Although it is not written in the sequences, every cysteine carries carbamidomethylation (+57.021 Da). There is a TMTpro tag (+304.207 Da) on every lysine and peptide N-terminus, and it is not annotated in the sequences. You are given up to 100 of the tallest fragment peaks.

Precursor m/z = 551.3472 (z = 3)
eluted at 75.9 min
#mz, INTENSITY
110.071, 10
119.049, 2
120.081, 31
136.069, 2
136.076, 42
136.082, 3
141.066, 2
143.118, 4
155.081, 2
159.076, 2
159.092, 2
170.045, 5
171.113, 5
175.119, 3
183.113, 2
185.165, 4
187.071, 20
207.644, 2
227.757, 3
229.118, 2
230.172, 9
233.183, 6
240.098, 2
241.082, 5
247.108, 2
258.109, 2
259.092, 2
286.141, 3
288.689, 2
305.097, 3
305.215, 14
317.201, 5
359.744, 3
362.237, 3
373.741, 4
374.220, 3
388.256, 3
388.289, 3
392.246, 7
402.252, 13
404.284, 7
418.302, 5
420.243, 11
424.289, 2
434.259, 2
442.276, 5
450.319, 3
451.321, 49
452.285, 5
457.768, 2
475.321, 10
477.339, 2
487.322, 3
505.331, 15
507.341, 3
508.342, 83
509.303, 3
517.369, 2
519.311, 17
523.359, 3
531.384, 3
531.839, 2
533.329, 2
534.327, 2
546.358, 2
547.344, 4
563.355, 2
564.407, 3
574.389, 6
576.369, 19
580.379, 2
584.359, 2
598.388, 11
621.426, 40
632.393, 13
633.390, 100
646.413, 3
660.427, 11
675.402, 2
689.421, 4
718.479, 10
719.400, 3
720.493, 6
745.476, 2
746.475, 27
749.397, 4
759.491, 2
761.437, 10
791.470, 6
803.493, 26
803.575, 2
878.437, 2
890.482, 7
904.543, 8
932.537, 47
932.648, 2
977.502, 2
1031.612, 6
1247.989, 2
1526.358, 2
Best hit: SLAGIGEVLGK
Est. probability: 0.99
Formula: C62[13C]14H132N14[15N]4O21 | Bonds covered: 10 of 10 | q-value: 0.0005 | Organism: Homo sapiens | Neutral mass: 1651.020 Da
Assignments:
* 633.390 = b4
* 508.342 = y2
* 451.321 = y1
* 932.537 = b7
* 621.426 = y3
* 746.475 = b5
* 803.493 = b6
* 187.071 = internal-GE
* 576.369 = b3
* 505.331 = b2
* 305.215 = whole tag
* 718.479 = a5
* 904.543 = a7
* 392.246 = b1
* 720.493 = y4
* 1031.612 = b8
* 171.113 = internal-GI
* 143.118 = internal-GI-28
* 286.141 = internal-GEV
* 487.322 = b2-18
* 229.118 = internal-EV
* 477.339 = a2
* 159.076 = internal-GE-28

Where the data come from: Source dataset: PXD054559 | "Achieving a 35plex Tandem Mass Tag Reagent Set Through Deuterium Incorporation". organism=Homo sapiens. Conditions of this sample: material: cells. The protease here was trypsin. Fragmented using HCD.